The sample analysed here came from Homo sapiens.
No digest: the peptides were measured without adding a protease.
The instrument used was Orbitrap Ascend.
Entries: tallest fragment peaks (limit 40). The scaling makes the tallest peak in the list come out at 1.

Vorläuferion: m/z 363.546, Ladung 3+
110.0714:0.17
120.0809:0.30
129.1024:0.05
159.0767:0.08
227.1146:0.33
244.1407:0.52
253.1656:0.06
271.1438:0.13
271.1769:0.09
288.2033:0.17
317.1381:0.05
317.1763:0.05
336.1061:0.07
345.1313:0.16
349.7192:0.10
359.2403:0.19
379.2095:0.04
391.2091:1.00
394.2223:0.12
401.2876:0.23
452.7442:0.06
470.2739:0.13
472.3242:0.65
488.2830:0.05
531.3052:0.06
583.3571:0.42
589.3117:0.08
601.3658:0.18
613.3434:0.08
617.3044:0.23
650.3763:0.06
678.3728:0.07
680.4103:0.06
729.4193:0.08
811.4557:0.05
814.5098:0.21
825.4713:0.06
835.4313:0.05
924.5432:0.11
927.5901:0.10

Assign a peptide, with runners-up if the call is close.
SRFPEALRL
Certainty: 99%

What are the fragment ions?
imm. F = 120.0809, b2-NH3 = 227.1146, b2 = 244.1407, y2-NH3 = 271.1769, y2 = 288.2033, b3 = 391.2091, y3 = 401.2876, internal EALR = 470.2739, y4 = 472.3242, y5-H2O = 583.3571, a5 = 589.3117, y5 = 601.3658, b5 = 617.3044, y6-H2O = 680.4103

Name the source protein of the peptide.
26S proteasome non-ATPase regulatory subunit 2 (PSMD2, Q13200), residues 260 to 268.

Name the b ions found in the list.
b2, b3 and b5.

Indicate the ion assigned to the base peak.
m/z 391.2091 is assigned as b3, that is, the first 3 residues (SRF), charge 1+.

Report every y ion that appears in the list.
y2, y3, y4 and y5.